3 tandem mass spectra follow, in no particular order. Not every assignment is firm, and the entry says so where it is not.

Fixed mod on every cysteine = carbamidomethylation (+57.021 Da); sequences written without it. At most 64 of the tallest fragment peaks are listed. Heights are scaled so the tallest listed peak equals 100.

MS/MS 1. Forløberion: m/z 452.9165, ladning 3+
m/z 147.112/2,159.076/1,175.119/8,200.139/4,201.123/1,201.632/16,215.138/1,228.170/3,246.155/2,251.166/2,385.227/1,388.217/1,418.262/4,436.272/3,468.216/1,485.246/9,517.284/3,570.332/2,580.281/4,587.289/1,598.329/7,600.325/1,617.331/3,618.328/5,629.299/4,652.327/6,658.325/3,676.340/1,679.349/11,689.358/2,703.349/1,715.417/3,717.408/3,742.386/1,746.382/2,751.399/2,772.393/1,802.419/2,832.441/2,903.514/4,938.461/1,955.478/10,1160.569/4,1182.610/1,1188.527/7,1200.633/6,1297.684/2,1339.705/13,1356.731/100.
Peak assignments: {"175.119": "y1 +R", "201.632": "y3++ +AR", "517.284": "y4 +D", "1200.633": "y10", "485.246": "b4", "598.329": "b5 +L", "955.478": "b8 +LQ(deam)D", "1182.610": "b10 +AR", "385.227": "y3-NH3", "629.299": "y5-NH3", "742.386": "y6-NH3", "468.216": "b4-NH3", "938.461": "b8-NH3", "570.332": "a5", "1356.731": "precursor"}
Peptide call: RAEQLLQ(deam)DARR
Est. probability: 98%
Calculated mass: 1355.7270 Da
Mass error: +0.5 ppm
Intensity explained: 61%
Measured neutral mass: 1355.728 Da
Residues whose order the peaks leave open: A2-Q4, L6-Q7, A9-R10

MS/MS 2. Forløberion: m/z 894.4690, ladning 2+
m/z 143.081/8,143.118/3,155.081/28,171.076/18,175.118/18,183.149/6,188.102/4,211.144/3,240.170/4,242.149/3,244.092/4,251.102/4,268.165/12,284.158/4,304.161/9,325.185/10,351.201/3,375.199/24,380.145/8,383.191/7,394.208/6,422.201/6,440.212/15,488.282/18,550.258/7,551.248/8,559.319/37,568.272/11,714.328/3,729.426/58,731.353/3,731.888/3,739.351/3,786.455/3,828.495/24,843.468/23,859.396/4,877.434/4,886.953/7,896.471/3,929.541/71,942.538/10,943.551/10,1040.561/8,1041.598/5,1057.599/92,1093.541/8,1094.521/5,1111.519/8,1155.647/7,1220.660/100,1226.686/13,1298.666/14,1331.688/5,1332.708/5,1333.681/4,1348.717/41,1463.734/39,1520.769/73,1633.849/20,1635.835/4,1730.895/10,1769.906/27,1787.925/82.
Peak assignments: {"175.118": "y1 +R", "304.161": "y2 +E", "375.199": "y3 +A", "488.282": "y4 +L", "559.319": "y5 +A", "729.426": "y6 +K(ac)", "828.495": "y7 +V", "929.541": "y8 +T", "1057.599": "y9 +Q", "1220.660": "y10 +Y", "1348.717": "y11 +Q", "1463.734": "y12 +D", "1520.769": "y13 +G", "1633.849": "y14 +L", "1730.895": "y15 +P", "155.081": "b2 +GP", "268.165": "b3 +L", "325.185": "b4 +G", "440.212": "b5 +D", "568.272": "b6 +Q", "859.396": "b8 +YQ", "1331.688": "y11-NH3", "422.201": "b5-H2O", "550.258": "b6-H2O", "551.248": "b6-NH3", "240.170": "a3", "1787.925": "precursor", "183.149": "internal PL-CO", "211.144": "internal PL", "242.149": "internal K(ac)A", "244.092": "internal DQ", "383.191": "internal PLGD", "143.118": "imm K(ac)"}
Peptide call: GPLGDQYQTVK(ac)ALAER
Est. probability: 90%
Calculated mass: 1786.9214 Da
Mass error: +1.2 ppm
Intensity explained: 78%
Measured neutral mass: 1786.923 Da
Residues whose order the peaks leave open: none

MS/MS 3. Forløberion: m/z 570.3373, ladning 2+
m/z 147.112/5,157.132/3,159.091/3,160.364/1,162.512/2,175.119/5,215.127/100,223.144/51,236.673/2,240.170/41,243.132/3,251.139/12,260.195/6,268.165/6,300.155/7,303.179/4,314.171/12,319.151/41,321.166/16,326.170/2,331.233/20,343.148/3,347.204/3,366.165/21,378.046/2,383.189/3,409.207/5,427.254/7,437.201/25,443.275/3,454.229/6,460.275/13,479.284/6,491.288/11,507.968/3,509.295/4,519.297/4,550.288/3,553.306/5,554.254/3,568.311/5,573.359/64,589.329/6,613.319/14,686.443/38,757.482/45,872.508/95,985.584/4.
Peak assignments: {"147.112": "y1 +K", "260.195": "y2 +L", "331.233": "y3 +A", "460.275": "y4 +E", "573.359": "y5 +L", "686.443": "y6 +L", "757.482": "y7 +A", "872.508": "y8 +D", "985.584": "y9 +L", "268.165": "b2 +(+26)-QL", "383.189": "b3 +D", "454.229": "b4 +A", "251.139": "b2-NH3", "366.165": "b3-NH3", "437.201": "b4-NH3", "550.288": "b5-NH3", "240.170": "a2", "243.132": "internal LE", "300.155": "internal LDA", "314.171": "internal LEA", "427.254": "internal ALLE"}
Peptide call: (+26)-QLDALLEALK
Est. probability: 55%
Not ruled out: another sequence or form, 45%
Measured neutral mass: 1138.660 Da

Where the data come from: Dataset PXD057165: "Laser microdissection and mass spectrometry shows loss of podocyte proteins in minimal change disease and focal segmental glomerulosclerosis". Origin (species): Homo sapiens. Recorded for this sample: material: kidney glomeruli (laser-microdissected, FFPE biopsy); clinical group: membranous nephropathy. Digestion of the proteins employed trypsin. Data were collected on Q Exactive.